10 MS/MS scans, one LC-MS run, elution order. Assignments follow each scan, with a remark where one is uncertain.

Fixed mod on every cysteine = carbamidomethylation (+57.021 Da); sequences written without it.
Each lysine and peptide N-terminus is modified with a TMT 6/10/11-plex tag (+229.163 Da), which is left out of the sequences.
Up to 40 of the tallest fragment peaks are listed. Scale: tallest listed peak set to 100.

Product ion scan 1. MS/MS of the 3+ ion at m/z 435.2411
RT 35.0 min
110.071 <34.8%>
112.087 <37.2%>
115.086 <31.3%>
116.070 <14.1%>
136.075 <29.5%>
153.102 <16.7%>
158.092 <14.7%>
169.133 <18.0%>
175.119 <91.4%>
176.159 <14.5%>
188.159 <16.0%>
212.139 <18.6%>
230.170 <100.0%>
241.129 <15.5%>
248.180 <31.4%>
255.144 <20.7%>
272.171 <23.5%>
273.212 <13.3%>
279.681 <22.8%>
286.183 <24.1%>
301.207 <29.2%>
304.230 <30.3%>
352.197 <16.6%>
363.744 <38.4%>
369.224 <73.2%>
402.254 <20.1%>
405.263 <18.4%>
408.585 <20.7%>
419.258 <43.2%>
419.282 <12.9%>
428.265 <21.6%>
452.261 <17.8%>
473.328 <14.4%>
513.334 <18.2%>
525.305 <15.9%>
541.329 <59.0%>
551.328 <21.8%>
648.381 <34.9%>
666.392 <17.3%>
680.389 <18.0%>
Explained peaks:
175.119: y1
272.171: y2
369.224: y3
301.207: b1
402.254: b2
279.681: b3^2
158.092: y1-NH3
255.144: y2-NH3
352.197: y3-NH3
452.261: y4-H3PO4
551.328: y5-H3PO4
648.381: y6-H3PO4
541.329: b3-NH3
419.258: b6-H3PO4^2
273.212: a1
112.087: imm R-NH3
230.170: tag ion
Possible peptides:
#1 ATRPVT(+79.97)PPR	confident, 99%

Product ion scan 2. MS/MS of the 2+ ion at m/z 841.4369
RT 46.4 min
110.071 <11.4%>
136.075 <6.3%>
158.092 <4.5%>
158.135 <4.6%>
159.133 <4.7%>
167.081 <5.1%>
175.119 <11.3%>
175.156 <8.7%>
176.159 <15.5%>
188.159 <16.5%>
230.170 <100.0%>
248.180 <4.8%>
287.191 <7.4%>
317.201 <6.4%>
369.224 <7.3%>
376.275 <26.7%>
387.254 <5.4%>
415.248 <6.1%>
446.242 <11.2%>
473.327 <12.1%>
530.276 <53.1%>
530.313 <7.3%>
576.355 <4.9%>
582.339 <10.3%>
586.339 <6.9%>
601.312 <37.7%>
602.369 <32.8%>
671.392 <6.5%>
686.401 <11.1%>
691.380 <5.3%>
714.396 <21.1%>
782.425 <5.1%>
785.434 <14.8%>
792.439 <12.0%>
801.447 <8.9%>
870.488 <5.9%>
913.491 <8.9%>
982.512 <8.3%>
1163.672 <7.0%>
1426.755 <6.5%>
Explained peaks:
376.275: y1
602.369: y3
287.191: b1
415.248: b2
530.276: b3
601.312: b4
714.396: b5
785.434: b6
913.491: b7
671.392: y4-H3PO4
870.488: y6-H3PO4
982.512: b8-H3PO4
387.254: a2
686.401: a5
792.439: precursor-H3PO4^2
230.170: tag ion
Possible peptides:
#1 GQDAIAQS(+79.97)PEK	confident, 99%

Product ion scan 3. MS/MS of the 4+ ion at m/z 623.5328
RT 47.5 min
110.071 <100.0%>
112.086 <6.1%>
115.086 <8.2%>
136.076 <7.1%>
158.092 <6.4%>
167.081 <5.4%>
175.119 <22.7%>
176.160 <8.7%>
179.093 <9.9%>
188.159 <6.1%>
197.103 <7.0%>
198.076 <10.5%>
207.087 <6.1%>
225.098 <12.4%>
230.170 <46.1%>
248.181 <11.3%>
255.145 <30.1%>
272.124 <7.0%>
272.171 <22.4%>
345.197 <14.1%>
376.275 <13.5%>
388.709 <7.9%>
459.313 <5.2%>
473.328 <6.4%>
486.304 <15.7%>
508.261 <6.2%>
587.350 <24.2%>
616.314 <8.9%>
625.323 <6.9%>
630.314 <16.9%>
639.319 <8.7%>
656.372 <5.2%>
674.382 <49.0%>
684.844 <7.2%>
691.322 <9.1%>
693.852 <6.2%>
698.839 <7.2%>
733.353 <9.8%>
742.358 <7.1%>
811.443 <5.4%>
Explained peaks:
175.119: y1
272.171: y2
486.304: y4
587.350: y5
674.382: y6
811.443: y7
345.197: b1
508.261: b2
158.092: y1-NH3
255.145: y2-NH3
656.372: y6-H2O
691.322: b4-H3PO4
639.319: b9-H3PO4^2
197.103: int HS-CO
207.087: int HS-H2O
225.098: int HS
110.071: imm H
112.086: imm R-NH3
136.076: imm Y
230.170: tag ion
Possible peptides:
#1 DYNS(+79.97)LTRSEHS(+79.97)HSTTLPR via the M+1 peak	possible, 55%
#2 DYNSLTRS(+79.97)EHS(+79.97)HSTTLPR via the M+1 peak	unlikely, 20%
#3 DYNSLT(+79.97)RSEHS(+79.97)HSTTLPR via the M+1 peak	unlikely, 15%
The doubt is over which residue is modified.

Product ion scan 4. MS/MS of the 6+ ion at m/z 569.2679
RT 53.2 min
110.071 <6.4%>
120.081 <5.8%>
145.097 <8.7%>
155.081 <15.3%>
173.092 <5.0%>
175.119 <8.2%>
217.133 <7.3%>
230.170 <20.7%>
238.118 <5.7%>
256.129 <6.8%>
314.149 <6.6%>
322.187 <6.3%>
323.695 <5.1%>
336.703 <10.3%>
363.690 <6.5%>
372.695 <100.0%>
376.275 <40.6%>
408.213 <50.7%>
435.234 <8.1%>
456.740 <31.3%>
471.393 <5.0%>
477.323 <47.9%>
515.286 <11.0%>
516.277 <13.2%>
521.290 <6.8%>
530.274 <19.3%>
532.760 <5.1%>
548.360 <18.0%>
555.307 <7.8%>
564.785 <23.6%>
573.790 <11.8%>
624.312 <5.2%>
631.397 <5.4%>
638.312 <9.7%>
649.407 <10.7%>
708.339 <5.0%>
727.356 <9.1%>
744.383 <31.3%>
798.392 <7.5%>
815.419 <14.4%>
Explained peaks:
376.275: y1
477.323: y2
548.360: y3
649.407: y4
744.383: b5
372.695: b5^2
815.419: b6
408.213: b6^2
456.740: b7^2
530.274: b8^2
573.790: b9^2
638.312: b10^2
631.397: y4-H2O
516.277: y8-H3PO4^2
555.307: b3-NH3
727.356: b5-NH3
363.690: b5-H2O^2
798.392: b6-NH3
564.785: b9-H2O^2
145.097: int TA-CO
155.081: int PG
173.092: int TA
238.118: int PGT-H2O
256.129: int PGT
120.081: imm F
230.170: tag ion
Possible peptides:
#1 RGEGDAPFSEPGTTS(+79.97)TQRPSS(+79.97)PETATK via the M+1 peak	unlikely, 10%
#2 RGEGDAPFSEPGTTSTQRPS(+79.97)S(+79.97)PETATK via the M+1 peak	unlikely, 10%
#3 RGEGDAPFSEPGTT(+79.97)STQRPSS(+79.97)PETATK via the M+1 peak	unlikely, 10%
#4 RGEGDAPFSEPGT(+79.97)TSTQRPSS(+79.97)PETATK via the M+1 peak	unlikely, 5%
The doubt is over which residue is modified.

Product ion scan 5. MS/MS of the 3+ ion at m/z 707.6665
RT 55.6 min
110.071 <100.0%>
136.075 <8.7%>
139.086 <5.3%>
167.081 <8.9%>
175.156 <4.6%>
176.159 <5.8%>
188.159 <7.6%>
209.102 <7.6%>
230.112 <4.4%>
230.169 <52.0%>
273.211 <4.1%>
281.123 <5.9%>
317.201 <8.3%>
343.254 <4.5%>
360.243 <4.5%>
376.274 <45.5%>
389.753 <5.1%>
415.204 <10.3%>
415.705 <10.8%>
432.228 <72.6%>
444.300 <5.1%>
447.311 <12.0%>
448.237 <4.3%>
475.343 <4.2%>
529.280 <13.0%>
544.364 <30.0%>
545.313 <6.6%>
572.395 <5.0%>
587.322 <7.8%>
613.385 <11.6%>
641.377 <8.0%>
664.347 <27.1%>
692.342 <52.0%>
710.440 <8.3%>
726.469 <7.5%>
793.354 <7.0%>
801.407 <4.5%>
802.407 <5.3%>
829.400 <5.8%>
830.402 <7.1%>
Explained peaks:
376.274: y1
447.311: y2
544.364: y3
317.201: b1
432.228: b2
529.280: b3
692.342: b4
829.400: b5
415.204: b5^2
613.385: y4-H3PO4
726.469: y5-H3PO4
664.347: a4
801.407: a5
209.102: int HA
110.071: imm H
136.075: imm Y
230.169: tag ion
415.705: b5^2 isotope
802.407: a5 isotope
830.402: b5 isotope
Possible peptides:
#1 SDPYHAT(+79.97)SGALS(+79.97)PAK via the M+1 peak	possible, 50%
#2 SDPYHATS(+79.97)GALS(+79.97)PAK via the M+1 peak	possible, 45%
The doubt is over which residue is modified.

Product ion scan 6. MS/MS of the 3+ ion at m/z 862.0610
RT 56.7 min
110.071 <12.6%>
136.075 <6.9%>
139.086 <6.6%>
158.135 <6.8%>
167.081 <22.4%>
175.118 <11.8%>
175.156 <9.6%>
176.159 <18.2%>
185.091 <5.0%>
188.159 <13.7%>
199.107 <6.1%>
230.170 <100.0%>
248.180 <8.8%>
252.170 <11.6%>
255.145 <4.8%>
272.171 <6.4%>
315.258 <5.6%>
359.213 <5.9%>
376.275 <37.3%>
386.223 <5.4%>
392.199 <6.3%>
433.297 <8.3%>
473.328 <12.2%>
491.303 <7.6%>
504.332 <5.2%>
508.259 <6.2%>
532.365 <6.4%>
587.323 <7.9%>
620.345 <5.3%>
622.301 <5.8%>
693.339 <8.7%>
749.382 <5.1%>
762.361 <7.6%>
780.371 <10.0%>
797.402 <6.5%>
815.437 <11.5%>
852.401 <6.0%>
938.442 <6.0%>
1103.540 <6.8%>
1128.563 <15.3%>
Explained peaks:
376.275: y1
491.303: y2
620.345: y3
749.382: y4
508.259: b2
622.301: b3
693.339: b4
780.371: b5
938.442: b7
1103.540: y8-CH4SO
762.361: b5-H2O
136.075: imm Y
230.170: tag ion
Possible peptides:
#1 DYNASASTIS(+79.97)PPSSM(+15.99)EEDK via the M+1 peak	possible, 50%
#2 DYNASAST(+79.97)ISPPSSM(+15.99)EEDK via the M+1 peak	unlikely, 15%
#3 DYNASASTISPPS(+79.97)SM(+15.99)EEDK via the M+1 peak	unlikely, 10%
#4 DYNASASTISPPSS(+79.97)M(+15.99)EEDK via the M+1 peak	unlikely, 10%
The doubt is over which residue is modified.

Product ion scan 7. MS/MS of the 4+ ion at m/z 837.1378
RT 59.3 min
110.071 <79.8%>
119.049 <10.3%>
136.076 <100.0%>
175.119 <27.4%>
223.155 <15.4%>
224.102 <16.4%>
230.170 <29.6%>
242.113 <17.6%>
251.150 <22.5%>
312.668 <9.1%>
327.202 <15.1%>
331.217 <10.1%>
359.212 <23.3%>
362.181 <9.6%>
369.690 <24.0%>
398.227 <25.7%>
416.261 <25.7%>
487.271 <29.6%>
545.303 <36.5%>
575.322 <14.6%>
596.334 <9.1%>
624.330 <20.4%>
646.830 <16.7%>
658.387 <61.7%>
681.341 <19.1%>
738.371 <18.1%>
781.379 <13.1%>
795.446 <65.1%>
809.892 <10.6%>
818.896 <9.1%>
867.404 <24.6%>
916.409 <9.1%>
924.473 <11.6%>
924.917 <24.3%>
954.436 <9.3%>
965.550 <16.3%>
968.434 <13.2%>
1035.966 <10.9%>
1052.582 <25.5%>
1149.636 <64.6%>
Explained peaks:
175.119: y1
416.261: y3
545.303: y4
658.387: y5
795.446: y6
398.227: y6^2
965.550: y8
1052.582: y9
1149.636: y10
575.322: y10^2
359.212: b1
487.271: b2
624.330: b3
312.668: b3^2
738.371: b4
369.690: b4^2
924.473: b6
646.830: b9^2
1035.966: y19-H3PO4^2
681.341: b10-H3PO4^2
781.379: b12-H3PO4^2
809.892: b13-H3PO4^2
867.404: b14-H3PO4^2
924.917: b15-H3PO4^2
968.434: b16-H3PO4^2
331.217: a1
596.334: a3
223.155: int IH-CO
224.102: int PSG-H2O
242.113: int PSG
251.150: int IH
110.071: imm H
136.076: imm Y
230.170: tag ion
Possible peptides:
#1 EQHNVSPRDS(+79.97)AEGN(+0.98)DSYPSGIHLELQR	probable, 90%

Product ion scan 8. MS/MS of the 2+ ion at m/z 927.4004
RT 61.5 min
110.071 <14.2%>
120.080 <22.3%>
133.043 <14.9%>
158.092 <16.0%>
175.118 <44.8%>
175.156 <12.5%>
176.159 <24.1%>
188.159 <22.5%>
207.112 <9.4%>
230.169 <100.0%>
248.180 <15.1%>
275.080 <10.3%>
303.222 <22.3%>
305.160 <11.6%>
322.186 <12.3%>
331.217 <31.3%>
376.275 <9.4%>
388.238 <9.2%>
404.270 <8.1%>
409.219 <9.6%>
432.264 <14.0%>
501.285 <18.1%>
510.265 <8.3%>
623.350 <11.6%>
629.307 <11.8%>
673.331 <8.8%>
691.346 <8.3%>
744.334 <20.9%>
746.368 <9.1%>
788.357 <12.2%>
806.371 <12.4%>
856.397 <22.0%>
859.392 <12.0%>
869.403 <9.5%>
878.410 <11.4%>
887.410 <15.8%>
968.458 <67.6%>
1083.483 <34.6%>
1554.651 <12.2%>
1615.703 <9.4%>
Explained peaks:
175.118: y1
322.186: y2
409.219: y3
510.265: y4
623.350: y5
968.458: y8
1083.483: y9
331.217: b1
432.264: b2
158.092: y1-NH3
305.160: y2-NH3
501.285: b3-H3PO4
673.331: b5-H3PO4
788.357: b6-H3PO4
859.392: b7-H3PO4
303.222: a1
404.270: a2
878.410: precursor-H3PO4^2
275.080: int CN
120.080: imm F
133.043: imm C(cam)
230.169: tag ion
Possible peptides:
#1 TTS(+79.97)GDDACNLTSFR	confident, 98%

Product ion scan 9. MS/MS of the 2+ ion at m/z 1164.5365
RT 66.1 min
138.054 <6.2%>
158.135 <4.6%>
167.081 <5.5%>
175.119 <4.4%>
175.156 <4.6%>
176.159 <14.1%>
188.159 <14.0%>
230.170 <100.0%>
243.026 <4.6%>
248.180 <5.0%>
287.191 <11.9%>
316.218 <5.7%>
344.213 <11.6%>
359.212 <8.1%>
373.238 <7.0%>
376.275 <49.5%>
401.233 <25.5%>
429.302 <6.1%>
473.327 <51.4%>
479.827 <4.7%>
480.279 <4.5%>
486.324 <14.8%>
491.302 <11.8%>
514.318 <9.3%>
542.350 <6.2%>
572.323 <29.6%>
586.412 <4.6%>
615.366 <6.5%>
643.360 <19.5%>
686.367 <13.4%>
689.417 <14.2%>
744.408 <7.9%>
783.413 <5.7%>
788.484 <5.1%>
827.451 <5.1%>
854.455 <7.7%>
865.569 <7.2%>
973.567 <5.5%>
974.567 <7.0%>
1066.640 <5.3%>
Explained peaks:
376.275: y1
473.327: y2
287.191: b1
401.233: b2
514.318: b3
643.360: b4
744.408: b5
542.350: y3-H3PO4
689.417: y4-H3PO4
788.484: y5-H3PO4
973.567: y7-H3PO4
827.451: b6-H3PO4
373.238: a2
486.324: a3
615.366: a4
230.170: tag ion
974.567: y7-H3PO4 isotope
Possible peptides:
#1 GNIETT(+79.97)SEDGQVFS(+79.97)PK via the M+1 peak	possible, 55%
#2 GNIETTS(+79.97)EDGQVFS(+79.97)PK via the M+1 peak	possible, 40%
The doubt is over which residue is modified.

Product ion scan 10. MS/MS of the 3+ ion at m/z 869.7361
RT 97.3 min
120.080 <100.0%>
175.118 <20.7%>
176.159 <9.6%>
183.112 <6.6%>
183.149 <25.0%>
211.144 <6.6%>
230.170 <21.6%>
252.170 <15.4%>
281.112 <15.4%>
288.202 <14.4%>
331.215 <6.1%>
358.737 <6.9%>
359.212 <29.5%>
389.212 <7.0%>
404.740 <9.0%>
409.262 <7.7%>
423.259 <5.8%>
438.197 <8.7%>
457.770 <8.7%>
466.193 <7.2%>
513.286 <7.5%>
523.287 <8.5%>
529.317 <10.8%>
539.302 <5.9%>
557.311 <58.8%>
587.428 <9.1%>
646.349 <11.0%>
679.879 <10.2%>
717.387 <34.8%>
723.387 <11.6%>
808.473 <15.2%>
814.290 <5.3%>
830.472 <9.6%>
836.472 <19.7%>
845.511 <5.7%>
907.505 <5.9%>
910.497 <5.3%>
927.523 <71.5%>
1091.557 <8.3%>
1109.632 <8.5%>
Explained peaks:
175.118: y1
288.202: y2
646.349: y5
717.387: y6
830.472: y7
927.523: y8
359.212: b1
557.311: b3
910.497: y8-NH3
1109.632: y10-H3PO4
539.302: b3-H2O
723.387: b5-H3PO4
836.472: b6-H3PO4
907.505: b7-H3PO4
331.215: a1
529.317: a3
183.149: int LP-CO
211.144: int LP
230.170: tag ion
Possible peptides:
#1 EPTPS(+79.97)IAS(+79.97)DIS(+79.97)LPIATQELR	probable, 90%
#2 EPT(+79.97)PSIAS(+79.97)DIS(+79.97)LPIATQELR	unlikely, 5%
The doubt is over which residue is modified.

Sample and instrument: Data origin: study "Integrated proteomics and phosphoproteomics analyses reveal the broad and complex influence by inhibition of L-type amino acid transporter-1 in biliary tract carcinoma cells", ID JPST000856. This sample is of Homo sapiens origin. Sample details: strain: KKU-100; material: biliary tract cancer cells; extract: IMAC phosphopeptide enrichment. For digestion, trypsin was used. The mass spectrometer used for acquisition was Q Exactive.